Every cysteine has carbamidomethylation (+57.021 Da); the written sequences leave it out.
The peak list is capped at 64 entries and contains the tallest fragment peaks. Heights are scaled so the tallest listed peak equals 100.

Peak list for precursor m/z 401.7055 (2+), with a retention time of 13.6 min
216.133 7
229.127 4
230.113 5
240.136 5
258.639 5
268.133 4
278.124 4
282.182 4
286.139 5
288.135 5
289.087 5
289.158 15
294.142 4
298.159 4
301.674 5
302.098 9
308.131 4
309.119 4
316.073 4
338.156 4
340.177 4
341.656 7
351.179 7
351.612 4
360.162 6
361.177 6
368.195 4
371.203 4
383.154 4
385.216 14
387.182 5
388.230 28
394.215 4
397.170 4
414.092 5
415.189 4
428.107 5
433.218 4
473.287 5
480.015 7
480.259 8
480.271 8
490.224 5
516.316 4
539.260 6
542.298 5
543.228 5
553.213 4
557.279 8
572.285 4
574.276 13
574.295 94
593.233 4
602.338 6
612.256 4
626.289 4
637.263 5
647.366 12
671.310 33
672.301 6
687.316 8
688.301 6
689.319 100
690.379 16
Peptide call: LDGEVNR
Match confidence: confident, 99%
Modified residues: none; Mass error: -2.0 ppm; Share of listed intensity explained: 50%; Backbone bonds with an ion: 5 of 6; Observed mass: 801.396 Da
Fragment assignments:
mz,ion
689.319,y6
574.295,y5
671.310,y6-18
388.230,y3
289.158,y2
302.098,int(DGE)
672.301,y6-17
286.139,b3
371.203,y3-17
268.133,b3-18
397.170,b4-18

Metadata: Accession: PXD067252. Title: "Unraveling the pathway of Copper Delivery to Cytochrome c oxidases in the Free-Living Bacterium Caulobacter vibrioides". The sample originates from Caulobacter vibrioides NA1000. Experimental condition: strain: NA1000; material: whole cells. Proteins were subjected to digestion with trypsin. MS instrument: timsTOF Pro.